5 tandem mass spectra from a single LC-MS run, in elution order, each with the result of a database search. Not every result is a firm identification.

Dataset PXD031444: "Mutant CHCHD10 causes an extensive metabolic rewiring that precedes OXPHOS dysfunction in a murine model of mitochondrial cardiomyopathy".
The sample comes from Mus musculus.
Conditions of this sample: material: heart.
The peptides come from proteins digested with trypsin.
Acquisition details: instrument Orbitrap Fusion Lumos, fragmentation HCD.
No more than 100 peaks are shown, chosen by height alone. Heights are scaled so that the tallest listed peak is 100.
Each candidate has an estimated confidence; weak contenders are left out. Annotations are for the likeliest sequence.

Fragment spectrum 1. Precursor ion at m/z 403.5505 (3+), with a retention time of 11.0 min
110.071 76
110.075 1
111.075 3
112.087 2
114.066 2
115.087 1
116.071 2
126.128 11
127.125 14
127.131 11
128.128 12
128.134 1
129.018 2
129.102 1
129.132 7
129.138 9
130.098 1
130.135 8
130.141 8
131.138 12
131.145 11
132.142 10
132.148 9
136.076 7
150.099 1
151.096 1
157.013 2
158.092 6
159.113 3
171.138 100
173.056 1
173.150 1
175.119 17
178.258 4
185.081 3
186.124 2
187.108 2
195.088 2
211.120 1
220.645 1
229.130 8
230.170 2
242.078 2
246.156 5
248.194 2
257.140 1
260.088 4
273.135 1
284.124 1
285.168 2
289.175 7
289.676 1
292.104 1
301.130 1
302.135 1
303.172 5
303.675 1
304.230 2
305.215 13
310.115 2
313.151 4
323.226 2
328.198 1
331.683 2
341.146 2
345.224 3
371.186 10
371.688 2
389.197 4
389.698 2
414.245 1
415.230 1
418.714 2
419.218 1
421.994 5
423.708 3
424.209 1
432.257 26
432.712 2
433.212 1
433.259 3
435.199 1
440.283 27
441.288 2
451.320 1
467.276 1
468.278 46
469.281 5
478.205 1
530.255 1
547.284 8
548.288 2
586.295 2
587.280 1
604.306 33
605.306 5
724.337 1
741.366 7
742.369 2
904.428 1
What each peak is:
175.119,y1
246.156,y2
345.224,y3
432.257,y4
547.284,y5
604.306,y6
741.366,y7
371.186,y7++
468.278,b1
303.172,b2++
331.683,b3++
389.197,b4++
432.712,b5++
158.092,y1-NH3
229.130,y2-NH3
328.198,y3-NH3
414.245,y4-H2O
415.230,y4-NH3
530.255,y5-NH3
586.295,y6-H2O
587.280,y6-NH3
724.337,y7-NH3
423.708,b5-H2O++
440.283,a1
159.113,internal SV-CO
173.056,internal GD
187.108,internal SV
195.088,internal HG
242.078,internal GDS-H2O
260.088,internal GDS
284.124,internal DSV-H2O
302.135,internal DSV
310.115,internal HGD
110.071,imm(H)
112.087,imm(R-NH3)
136.076,imm(Y)
305.215,whole tag
126.128,reporter
127.125,reporter
127.131,reporter
128.128,reporter
128.134,reporter
129.132,reporter
129.138,reporter
130.135,reporter
130.141,reporter
131.138,reporter
131.145,reporter
132.142,reporter
132.148,reporter
111.075,imm(H) isotope
303.675,b2++ isotope
371.688,y7++ isotope
389.698,b4++ isotope
424.209,b5-H2O++ isotope
433.212,b5++ isotope
433.259,y4 isotope
441.288,a1 isotope
469.281,b1 isotope
548.288,y5 isotope
605.306,y6 isotope
742.369,y7 isotope
Likeliest peptide: [TMTpro]-YHGDSVAR, probability 99%
Modifications: a TMTpro tag on the N-terminus

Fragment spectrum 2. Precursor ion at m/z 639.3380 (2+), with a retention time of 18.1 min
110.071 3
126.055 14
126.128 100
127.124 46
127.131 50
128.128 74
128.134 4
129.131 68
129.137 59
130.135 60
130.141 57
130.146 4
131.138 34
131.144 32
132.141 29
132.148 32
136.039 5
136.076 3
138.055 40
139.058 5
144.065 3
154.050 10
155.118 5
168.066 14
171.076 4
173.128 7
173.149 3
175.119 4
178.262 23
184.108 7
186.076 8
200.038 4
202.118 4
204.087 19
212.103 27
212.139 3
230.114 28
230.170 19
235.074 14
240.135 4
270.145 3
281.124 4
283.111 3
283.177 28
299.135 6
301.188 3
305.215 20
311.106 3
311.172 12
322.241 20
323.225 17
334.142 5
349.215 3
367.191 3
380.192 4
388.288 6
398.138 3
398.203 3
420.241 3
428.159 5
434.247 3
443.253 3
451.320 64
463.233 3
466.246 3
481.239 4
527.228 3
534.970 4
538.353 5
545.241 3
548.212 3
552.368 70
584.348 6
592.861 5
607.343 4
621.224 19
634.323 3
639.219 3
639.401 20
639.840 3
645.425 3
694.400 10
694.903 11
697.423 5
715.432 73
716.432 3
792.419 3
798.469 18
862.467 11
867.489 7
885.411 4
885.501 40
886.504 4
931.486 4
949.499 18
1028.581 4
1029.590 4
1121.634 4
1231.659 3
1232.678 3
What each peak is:
451.320,y1
552.368,y2
715.432,y3
862.467,y4
949.499,y5
230.114,b3
697.423,y3-H2O
798.469,y4-CH4SO
885.501,y5-CH4SO
931.486,y5-H2O
466.246,y5-H2O++
212.103,b3-H2O
311.172,b4-H2O
398.203,b5-H2O
545.241,b6-H2O
202.118,a3
607.343,parent-CH4SO++
334.142,internal VSM[Oxidation]
398.138,internal SM[Oxidation]Y
136.076,imm(Y)
305.215,whole tag
126.128,reporter
127.124,reporter
127.131,reporter
128.128,reporter
128.134,reporter
129.131,reporter
129.137,reporter
130.135,reporter
130.141,reporter
130.146,reporter
131.138,reporter
131.144,reporter
132.141,reporter
132.148,reporter
716.432,y3 isotope
886.504,y5-CH4SO isotope
Likeliest peptide: AGTVSM[Oxidation]YTK[TMTpro], probability 99%
Modifications: oxidation on M6 and a TMTpro tag on K9

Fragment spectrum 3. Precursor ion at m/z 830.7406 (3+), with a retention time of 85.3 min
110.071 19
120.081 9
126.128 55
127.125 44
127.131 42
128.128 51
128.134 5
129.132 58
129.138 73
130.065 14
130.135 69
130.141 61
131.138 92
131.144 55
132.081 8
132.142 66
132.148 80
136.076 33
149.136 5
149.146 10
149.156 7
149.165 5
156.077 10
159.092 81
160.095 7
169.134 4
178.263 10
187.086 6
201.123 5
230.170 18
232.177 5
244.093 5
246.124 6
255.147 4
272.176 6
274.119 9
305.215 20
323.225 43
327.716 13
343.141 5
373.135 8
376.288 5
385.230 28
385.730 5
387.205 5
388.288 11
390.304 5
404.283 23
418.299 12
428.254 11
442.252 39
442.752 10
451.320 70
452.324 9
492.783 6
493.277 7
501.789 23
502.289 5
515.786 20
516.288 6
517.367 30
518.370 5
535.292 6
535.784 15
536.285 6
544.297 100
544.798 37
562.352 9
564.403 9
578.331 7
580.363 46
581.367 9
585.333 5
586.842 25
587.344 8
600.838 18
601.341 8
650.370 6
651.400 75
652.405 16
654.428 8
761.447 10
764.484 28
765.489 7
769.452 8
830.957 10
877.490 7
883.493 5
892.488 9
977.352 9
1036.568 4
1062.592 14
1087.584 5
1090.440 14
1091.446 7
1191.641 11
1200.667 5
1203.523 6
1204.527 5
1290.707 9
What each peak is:
451.320,y1
580.363,y2
651.400,y3
764.484,y4
201.123,b2
977.352,b8
1090.440,b9
1203.523,b10
562.352,y2-H2O
373.135,internal EDQ
387.205,internal C[Carbamidomethyl]IL
136.076,imm(Y)
159.092,imm(W)
305.215,whole tag
126.128,reporter
127.125,reporter
127.131,reporter
128.128,reporter
128.134,reporter
129.132,reporter
129.138,reporter
130.135,reporter
130.141,reporter
131.138,reporter
131.144,reporter
132.142,reporter
132.148,reporter
160.095,imm(W) isotope
452.324,y1 isotope
581.367,y2 isotope
652.405,y3 isotope
765.489,y4 isotope
1091.446,b9 isotope
1204.527,b10 isotope
Likeliest peptide: LSEDQEDC[Carbamidomethyl]ILYSSWLAEK[TMTpro], probability 98%
Modifications: carbamidomethylation on C8 and a TMTpro tag on K18

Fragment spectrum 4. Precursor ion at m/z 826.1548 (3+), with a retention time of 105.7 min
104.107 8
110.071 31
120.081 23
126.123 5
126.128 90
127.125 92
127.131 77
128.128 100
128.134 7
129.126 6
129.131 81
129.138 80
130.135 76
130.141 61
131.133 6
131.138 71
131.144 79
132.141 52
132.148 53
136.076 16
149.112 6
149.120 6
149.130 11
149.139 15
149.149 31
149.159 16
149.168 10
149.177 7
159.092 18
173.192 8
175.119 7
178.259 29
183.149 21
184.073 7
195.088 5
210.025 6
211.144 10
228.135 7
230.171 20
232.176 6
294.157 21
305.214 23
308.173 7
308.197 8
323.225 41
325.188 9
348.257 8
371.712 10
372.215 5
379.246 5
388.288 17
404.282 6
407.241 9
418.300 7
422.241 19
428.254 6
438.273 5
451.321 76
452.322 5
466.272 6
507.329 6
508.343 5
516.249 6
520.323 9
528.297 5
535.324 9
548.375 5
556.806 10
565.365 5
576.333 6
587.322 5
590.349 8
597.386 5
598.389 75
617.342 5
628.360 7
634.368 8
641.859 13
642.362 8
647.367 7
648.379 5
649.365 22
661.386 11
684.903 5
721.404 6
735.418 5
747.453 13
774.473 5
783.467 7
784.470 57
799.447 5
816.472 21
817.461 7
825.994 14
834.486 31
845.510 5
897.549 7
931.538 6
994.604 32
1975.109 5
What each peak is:
451.321,y1
598.389,y2
784.470,y3
897.549,y4
994.604,y5
294.157,b3
407.241,b4
520.323,b5
634.368,b6
747.453,b7
834.486,b8
931.538,b9
466.272,b9++
628.360,b12++
684.903,b13++
617.342,b6-NH3
816.472,b8-H2O
817.461,b8-NH3
379.246,a4
183.149,internal PL-CO
195.088,internal GH
211.144,internal PL
228.135,internal LN
308.173,internal GHI
308.197,internal PPL
325.188,internal PLN
422.241,internal PPLN
428.254,internal LNLS
438.273,internal PLNL
535.324,internal PPLNL
649.365,internal PPLNLN
110.071,imm(H)
120.081,imm(F)
159.092,imm(W)
305.214,whole tag
126.123,reporter
126.128,reporter
127.125,reporter
127.131,reporter
128.128,reporter
128.134,reporter
129.126,reporter
129.131,reporter
129.138,reporter
130.135,reporter
130.141,reporter
131.133,reporter
131.138,reporter
131.144,reporter
132.141,reporter
132.148,reporter
452.322,y1 isotope
Likeliest peptide: VGHILNLSPPLNLNPLWFK[TMTpro], probability 99%
Modifications: a TMTpro tag on K19

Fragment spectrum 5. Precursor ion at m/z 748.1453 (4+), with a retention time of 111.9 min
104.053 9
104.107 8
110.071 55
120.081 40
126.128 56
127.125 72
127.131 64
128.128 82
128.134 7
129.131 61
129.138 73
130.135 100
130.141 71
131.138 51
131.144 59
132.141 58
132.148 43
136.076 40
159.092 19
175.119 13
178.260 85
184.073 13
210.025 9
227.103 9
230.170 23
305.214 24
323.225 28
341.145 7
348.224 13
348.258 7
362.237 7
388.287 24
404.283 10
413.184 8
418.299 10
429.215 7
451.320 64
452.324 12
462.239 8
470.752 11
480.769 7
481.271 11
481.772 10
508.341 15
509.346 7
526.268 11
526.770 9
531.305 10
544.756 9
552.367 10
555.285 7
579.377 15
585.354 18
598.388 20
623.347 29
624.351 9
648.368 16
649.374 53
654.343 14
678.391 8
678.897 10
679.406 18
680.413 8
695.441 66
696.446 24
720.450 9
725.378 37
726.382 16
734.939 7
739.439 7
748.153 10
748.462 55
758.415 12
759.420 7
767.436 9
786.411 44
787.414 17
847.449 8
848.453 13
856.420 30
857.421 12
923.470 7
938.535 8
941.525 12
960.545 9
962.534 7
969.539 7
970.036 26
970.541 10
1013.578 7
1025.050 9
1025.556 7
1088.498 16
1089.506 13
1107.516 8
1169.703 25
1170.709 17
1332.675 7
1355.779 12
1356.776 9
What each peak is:
451.320,y1
598.388,y2
695.441,y3
348.224,y3++
362.237,b1
654.343,b3
725.378,b4
856.420,b5
1332.675,b9
1088.498,b7-H2O
104.053,imm(M)
120.081,imm(F)
136.076,imm(Y)
305.214,whole tag
126.128,reporter
127.125,reporter
127.131,reporter
128.128,reporter
128.134,reporter
129.131,reporter
129.138,reporter
130.135,reporter
130.141,reporter
131.138,reporter
131.144,reporter
132.141,reporter
132.148,reporter
452.324,y1 isotope
696.446,y3 isotope
726.382,b4 isotope
857.421,b5 isotope
1089.506,b7-H2O isotope
Likeliest peptide: [TMTpro]-GYEAMYSLLGNANGAVC[Carbamidomethyl]AFPFK[TMTpro] selected as M+1, probability 65%; or [TMTpro]-GYEAMYSLLGNAN[Deamidated]GAVC[Carbamidomethyl]AFPFK[TMTpro], probability 20%; or anything else, probability 15%
Either deamidation, or the instrument picked a heavier isotope.